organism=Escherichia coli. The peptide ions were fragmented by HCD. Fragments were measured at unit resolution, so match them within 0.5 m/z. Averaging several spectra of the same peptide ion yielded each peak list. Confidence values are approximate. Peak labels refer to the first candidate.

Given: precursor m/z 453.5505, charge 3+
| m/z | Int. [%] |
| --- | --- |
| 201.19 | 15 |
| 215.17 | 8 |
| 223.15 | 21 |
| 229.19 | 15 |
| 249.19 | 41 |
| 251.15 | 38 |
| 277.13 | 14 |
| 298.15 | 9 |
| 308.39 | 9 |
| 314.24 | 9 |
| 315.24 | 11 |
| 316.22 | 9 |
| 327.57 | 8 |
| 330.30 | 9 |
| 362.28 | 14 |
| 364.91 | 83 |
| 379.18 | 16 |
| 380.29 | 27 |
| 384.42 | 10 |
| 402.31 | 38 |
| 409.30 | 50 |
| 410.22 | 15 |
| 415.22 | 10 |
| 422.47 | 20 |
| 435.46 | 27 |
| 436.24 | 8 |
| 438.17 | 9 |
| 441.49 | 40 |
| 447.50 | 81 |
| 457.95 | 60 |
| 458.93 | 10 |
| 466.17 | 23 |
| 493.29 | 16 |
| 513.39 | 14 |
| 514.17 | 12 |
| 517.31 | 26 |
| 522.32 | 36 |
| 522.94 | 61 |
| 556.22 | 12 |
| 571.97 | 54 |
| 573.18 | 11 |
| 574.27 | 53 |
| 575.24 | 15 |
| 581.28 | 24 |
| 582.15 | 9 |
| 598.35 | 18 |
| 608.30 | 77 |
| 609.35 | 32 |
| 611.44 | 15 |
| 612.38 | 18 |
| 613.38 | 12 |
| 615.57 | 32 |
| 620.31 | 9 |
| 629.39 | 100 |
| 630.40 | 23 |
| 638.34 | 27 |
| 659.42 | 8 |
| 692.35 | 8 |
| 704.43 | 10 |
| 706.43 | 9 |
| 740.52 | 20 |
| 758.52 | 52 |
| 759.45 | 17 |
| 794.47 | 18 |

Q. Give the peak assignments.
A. 223.15 [a2], 251.15 [b2], 379.18 [y3], 380.29 [b3], 466.17 [y4], 493.29 [b4], 581.28 [y5], 582.15 [y5 isotope], 608.30 [b5], 609.35 [b5 isotope], 611.44 [y11^2+], 638.34 [y6]

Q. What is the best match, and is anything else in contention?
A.
- HIEIDLGDSGM(+15.99)R: secure, 99%

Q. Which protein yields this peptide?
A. Sulfite reductase [NADPH] flavoprotein alpha-component (cysJ, P38038), residues 258 to 269.

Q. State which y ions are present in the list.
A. y3, y4, y5, y6 and y11.